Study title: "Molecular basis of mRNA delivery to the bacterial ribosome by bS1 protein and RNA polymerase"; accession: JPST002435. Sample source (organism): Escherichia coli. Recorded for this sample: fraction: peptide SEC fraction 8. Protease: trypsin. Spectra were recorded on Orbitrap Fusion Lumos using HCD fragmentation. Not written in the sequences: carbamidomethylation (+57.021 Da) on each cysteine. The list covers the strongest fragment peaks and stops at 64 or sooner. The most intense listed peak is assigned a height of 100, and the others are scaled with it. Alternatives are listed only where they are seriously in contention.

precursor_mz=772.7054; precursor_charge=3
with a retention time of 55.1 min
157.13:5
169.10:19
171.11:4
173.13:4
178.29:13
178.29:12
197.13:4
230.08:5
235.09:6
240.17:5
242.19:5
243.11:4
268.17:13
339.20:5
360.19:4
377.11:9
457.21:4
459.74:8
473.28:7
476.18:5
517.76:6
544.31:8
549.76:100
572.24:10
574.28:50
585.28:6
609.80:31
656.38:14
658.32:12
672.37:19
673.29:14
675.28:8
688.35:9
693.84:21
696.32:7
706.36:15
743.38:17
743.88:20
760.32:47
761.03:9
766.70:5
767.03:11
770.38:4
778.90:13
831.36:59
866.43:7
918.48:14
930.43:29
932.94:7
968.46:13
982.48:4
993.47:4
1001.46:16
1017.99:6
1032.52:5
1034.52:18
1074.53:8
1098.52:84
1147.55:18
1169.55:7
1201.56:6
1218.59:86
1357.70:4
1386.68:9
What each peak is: y3 at 457.21 | y4 at 572.24 | y5 at 673.29 | y6 at 760.32 | y7 at 831.36 | y8 at 930.43 | y9 at 1001.46 | y10 at 1098.52 | y10++ at 549.76 | y11 at 1169.55 | y11++ at 585.28 | b2 at 197.13 | b3 at 360.19 | b4 at 473.28 | b5 at 544.31 | b6 at 672.37 | b8 at 918.48 | b9 at 1032.52 | b10 at 1147.55 | b11 at 1218.59 | b13 at 1386.68 | y6-CH4SO at 696.32 | y8-CH4SO at 866.43 | y10-CH4SO at 1034.52 | y10-CH4SO++ at 517.76 | b11-NH3 at 1201.56 | precursor-H2O+++ at 766.70 | precursor-NH3+++ at 767.03 | int. AP at 169.10 | int. AV at 171.11 | int. ND at 230.08 | int. PAV at 268.17 | int. APAV at 339.20 | int. M[Oxidation]ND at 377.11 | int. VM[Oxidation]ND at 476.18
Matches:
  VPYIAQVM[Oxidation]NDAPAVASTDYM[Oxidation]K - 95%
Theoretical neutral mass: 2315.0814 Da; Share of listed intensity explained: 67%; Cleavages seen: 16 of 20; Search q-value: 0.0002; From protein: Pyruvate dehydrogenase E1 component (aceE, P0AFG9); Position in protein: 786-806; Species: Escherichia coli; Residues whose order the peaks leave open: V1-P2, V7-M8, Y19-K21